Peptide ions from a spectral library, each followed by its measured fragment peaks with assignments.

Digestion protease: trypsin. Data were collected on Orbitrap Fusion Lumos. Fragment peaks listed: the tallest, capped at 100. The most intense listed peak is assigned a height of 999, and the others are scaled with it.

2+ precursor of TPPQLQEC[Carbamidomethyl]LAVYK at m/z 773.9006
115.086 -> 28; 127.086 -> 22; 129.102 -> 133 <y1-18>; 130.086 -> 71 <y1-17>; 133.043 -> 18 <immonium C(cam)>;
136.076 -> 175 <immonium Y>; 147.113 -> 179 <y1>; 153.102 -> 45; 155.081 -> 39; 171.113 -> 772 <a2>;
178.191 -> 19; 181.097 -> 29 <b2-18>; 195.113 -> 19 <int. PP>; 198.124 -> 58 <int. PQ-28>; 199.108 -> 295 <b2>;
211.145 -> 26; 226.118 -> 220 <int. PQ>; 226.155 -> 35; 242.150 -> 20 <int. QL>; 247.143 -> 17;
254.150 -> 27; 258.108 -> 23 <int. QE>; 263.138 -> 17 <int. VY>; 278.150 -> 72 <b3-18>; 288.203 -> 24;
292.165 -> 58 <y2-18>; 296.160 -> 39 <b3>; 310.176 -> 490 <y2>; 323.171 -> 56 <int. PPQ>; 339.202 -> 108 <int. PQL>;
345.160 -> 25 <int. C[Carbamidomethyl]LA>; 355.696 -> 15; 385.153 -> 16 <int. EC[Carbamidomethyl]L-18>; 401.114 -> 21; 403.166 -> 25 <int. EC[Carbamidomethyl]L>;
406.214 -> 28; 408.260 -> 20; 409.244 -> 127 <y3>; 418.140 -> 19 <int. QEC[Carbamidomethyl]>; 424.219 -> 56 <b4>;
436.255 -> 51 <int. PPQL>; 456.189 -> 16; 467.259 -> 81 <int. PQLQ>; 474.200 -> 29 <int. EC[Carbamidomethyl]LA>; 480.280 -> 114 <y4>;
483.738 -> 25; 509.312 -> 16; 514.200 -> 28; 519.282 -> 20; 520.312 -> 118;
531.225 -> 17 <int. LQEC[Carbamidomethyl]>; 537.304 -> 45 <b5>; 546.331 -> 37; 564.315 -> 53 <int. PPQLQ>; 573.272 -> 32;
585.230 -> 50; 593.364 -> 43 <y5>; 596.301 -> 85 <int. PQLQE>; 602.261 -> 51; 664.337 -> 18;
665.365 -> 15 <b6>; 666.340 -> 60 <y11-17^2>; 693.359 -> 63 <int. PPQLQE>; 701.332 -> 39; 715.351 -> 42;
753.395 -> 115 <y6>; 756.325 -> 48; 841.424 -> 35; 843.415 -> 18; 853.387 -> 65;
864.415 -> 16; 869.404 -> 54; 882.437 -> 137 <y7>; 912.464 -> 36; 923.430 -> 54;
938.477 -> 17; 940.452 -> 177; 954.427 -> 49 <b8>; 966.469 -> 75; 993.469 -> 62 <y8-17>;
1009.509 -> 17; 1010.499 -> 228 <y8>; 1022.506 -> 19; 1037.505 -> 127; 1039.525 -> 210 <a9>;
1067.520 -> 20 <b9>; 1123.580 -> 276 <y9>; 1136.578 -> 157; 1138.548 -> 82 <b10>; 1203.600 -> 16;
1220.592 -> 16 <b11-17>; 1233.627 -> 77 <y10-18>; 1235.597 -> 27; 1237.601 -> 23; 1251.643 -> 87 <y10>;
1299.621 -> 15; 1300.635 -> 16; 1331.672 -> 23 <y11-17>; 1348.690 -> 999 <y11>; 1445.744 -> 864 <y12>
ID confidence: very strong

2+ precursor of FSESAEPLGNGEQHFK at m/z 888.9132
102.054 -> 44 <immonium E>; 107.588 -> 20; 120.080 -> 151 <immonium F>; 129.102 -> 18 <y1-18>; 147.112 -> 24 <y1>;
159.076 -> 61 <int. SA>; 178.187 -> 37; 183.149 -> 44; 187.837 -> 27; 199.071 -> 66;
201.086 -> 27 <int. AE>; 207.112 -> 64 <a2>; 217.079 -> 48; 217.097 -> 86 <b2-18>; 235.108 -> 71 <b2>;
268.165 -> 37 <int. PLG>; 270.108 -> 73 <int. ESA-18>; 285.134 -> 41 <int. HF>; 286.103 -> 85 <int. SES-18>; 288.119 -> 75 <int. ESA>;
294.180 -> 65 <y2>; 304.113 -> 83 <int. SES>; 339.131 -> 28; 346.139 -> 85 <b3-18>; 357.140 -> 117;
364.151 -> 40 <b3>; 375.160 -> 28; 431.237 -> 115 <y3>; 433.170 -> 45 <b4-18>; 459.184 -> 36;
486.187 -> 75; 504.203 -> 72 <b5-18>; 559.296 -> 41 <y4>; 563.788 -> 73 <y10^2>; 623.250 -> 34;
696.329 -> 49; 745.362 -> 101 <y6>; 805.385 -> 37; 816.359 -> 38; 833.392 -> 94;
859.402 -> 43 <y7>; 879.397 -> 31; 916.421 -> 271 <y8>; 980.461 -> 101; 998.472 -> 33;
1029.506 -> 106 <y9>; 1091.515 -> 35; 1108.540 -> 193 <y10-18>; 1110.517 -> 45; 1126.560 -> 999 <y10>;
1237.585 -> 86 <y11-18>; 1255.618 -> 33 <y11>; 1326.638 -> 58 <y12>; 1413.676 -> 47 <y13>
ID confidence: very strong